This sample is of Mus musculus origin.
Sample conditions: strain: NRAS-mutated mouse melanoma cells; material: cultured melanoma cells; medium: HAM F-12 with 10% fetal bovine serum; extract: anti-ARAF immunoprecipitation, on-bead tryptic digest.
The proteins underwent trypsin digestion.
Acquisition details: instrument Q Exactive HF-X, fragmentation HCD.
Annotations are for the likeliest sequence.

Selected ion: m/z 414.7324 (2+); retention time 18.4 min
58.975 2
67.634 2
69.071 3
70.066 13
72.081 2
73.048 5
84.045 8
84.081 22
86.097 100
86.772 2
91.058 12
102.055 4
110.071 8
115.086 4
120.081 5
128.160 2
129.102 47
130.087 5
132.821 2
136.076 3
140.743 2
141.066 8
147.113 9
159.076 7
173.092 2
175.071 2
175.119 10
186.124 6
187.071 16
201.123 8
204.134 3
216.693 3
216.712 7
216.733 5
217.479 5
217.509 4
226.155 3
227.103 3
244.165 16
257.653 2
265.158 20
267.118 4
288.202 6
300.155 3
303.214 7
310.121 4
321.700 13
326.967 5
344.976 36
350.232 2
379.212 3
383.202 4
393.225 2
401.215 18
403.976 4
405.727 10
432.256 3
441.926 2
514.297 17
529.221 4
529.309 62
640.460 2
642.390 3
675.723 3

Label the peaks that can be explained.
147.113 -> y1 +K; 303.214 -> y2 +R; 432.256 -> y3 +E; 529.309 -> y4 +P; 265.158 -> y4(2+); 642.390 -> y5 +I; 321.700 -> y5(2+); 379.212 -> y6(2+) +D; 187.071 -> b2 +AD; 300.155 -> b3 +I; 129.102 -> y1-H2O; 130.087 -> y1-NH3; 159.076 -> a2; 405.727 -> precursor-H2O(2+); 227.103 -> int PE; 383.202 -> int PER; 70.066 -> imm. P; 84.045 -> imm. E-H2O; 84.081 -> imm. K-NH3; 86.097 -> imm. L/I; 102.055 -> imm. E

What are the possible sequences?
ADIPERK
Probability: 0.99

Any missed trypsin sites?
Yes, 1: after R6.

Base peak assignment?
m/z: 86.097 | Ion: imm. L/I | Description: the immonium ion of leucine or isoleucine

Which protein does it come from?
MAP/microtubule affinity-regulating kinase 3 (Mark3, Q03141), residues 481 to 487.

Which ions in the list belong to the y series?
y1, y2, y3, y4, y5 and y6.